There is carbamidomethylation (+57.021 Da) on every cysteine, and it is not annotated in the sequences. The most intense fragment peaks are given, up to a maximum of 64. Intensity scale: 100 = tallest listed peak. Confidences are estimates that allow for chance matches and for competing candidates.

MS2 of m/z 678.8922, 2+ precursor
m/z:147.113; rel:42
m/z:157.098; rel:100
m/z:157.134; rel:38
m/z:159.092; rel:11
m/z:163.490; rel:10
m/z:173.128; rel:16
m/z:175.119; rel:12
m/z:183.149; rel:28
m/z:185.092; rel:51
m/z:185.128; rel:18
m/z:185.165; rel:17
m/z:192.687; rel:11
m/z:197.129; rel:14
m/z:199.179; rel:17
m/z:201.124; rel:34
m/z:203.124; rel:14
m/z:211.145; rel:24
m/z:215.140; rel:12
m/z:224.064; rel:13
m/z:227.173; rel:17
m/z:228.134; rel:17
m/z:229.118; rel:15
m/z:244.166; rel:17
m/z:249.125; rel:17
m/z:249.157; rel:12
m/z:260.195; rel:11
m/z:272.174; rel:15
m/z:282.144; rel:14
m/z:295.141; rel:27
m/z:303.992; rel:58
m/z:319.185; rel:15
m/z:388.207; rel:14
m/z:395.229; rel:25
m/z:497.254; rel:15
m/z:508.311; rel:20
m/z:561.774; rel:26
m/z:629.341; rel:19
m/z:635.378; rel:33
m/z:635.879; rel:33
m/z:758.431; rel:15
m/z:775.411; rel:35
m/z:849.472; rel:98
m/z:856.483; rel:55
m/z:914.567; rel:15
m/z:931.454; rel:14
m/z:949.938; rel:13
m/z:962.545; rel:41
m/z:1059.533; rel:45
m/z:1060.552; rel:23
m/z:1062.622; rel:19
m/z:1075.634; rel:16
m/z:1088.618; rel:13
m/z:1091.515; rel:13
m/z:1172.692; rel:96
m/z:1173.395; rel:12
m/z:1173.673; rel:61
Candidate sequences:
1) SPPILPTLDYLK [99%]
Monoisotopic mass: 1355.7701 Da
Bond coverage: 7 of 11
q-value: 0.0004
From protein: Mitochondrial poly(A) polymerase (MTPAP, F1MSM5)
Location: 394-405
Neutral mass: 1355.770 Da
Residues whose order the peaks leave open: P6-Y10
Peak identities:
y1 147.113
y2 260.195
y7 849.472
y8 962.545
y9 1075.634
y10 1172.692
y11 2+ 635.378
b2 185.092
b3 282.144
b4 395.229
b5 508.311
a2 157.098
y11 2+ 13C 635.879

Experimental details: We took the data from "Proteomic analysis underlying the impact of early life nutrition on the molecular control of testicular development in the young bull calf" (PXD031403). The sample under study is from Bos taurus. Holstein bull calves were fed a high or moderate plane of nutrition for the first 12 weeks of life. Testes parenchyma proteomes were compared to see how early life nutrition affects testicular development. Enzyme: trypsin. Instrument = Q Exactive; fragmentation = HCD.